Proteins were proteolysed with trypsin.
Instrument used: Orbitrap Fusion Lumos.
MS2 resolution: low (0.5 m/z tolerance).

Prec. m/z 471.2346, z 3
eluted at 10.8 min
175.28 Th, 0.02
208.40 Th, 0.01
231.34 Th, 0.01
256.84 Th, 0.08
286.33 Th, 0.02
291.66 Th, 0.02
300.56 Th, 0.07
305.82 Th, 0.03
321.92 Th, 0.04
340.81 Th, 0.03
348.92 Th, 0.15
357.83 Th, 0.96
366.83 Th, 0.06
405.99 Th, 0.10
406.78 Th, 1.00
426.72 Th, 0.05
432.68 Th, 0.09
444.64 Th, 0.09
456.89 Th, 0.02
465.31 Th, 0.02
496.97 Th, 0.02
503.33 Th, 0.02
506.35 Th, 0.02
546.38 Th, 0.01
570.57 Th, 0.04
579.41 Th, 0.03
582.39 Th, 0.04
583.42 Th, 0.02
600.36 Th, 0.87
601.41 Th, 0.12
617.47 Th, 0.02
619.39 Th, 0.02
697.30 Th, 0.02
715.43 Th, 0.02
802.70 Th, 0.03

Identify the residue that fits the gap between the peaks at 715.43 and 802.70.
The gap equals 87.27 and corresponds to serine (S), which has a residue mass of 87.03.

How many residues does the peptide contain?
Residue count: 10.

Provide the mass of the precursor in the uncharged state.
1410.682 Da [(m/z − 1.00728) × 3].

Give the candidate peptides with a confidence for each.
(+229.16)-RGS(+79.97)SDPTVQR (confidence 0.90); else (+229.16)-RGSS(+79.97)DPTVQR (confidence 0.05)

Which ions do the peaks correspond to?
b5(2+) = 406.78; b5-H3PO4(2+) = 357.83; y5 = 600.36; y5 13C = 601.41; b3-H3PO4(2+) = 256.84; b9-H3PO4(2+) = 570.57; b3(2+) = 305.82; y7 = 802.70; b7-H2O(2+) = 496.97; y1 = 175.28; y6 = 715.43

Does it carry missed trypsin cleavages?
Missed cleavages: 1; C-terminal to R1.

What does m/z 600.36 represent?
m/z 600.36: y5, the last 5 residues (PTVQR), charge 1+.

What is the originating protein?
Protein CLEC16A (CLEC16A, Q2KHT3), residues 861 to 870.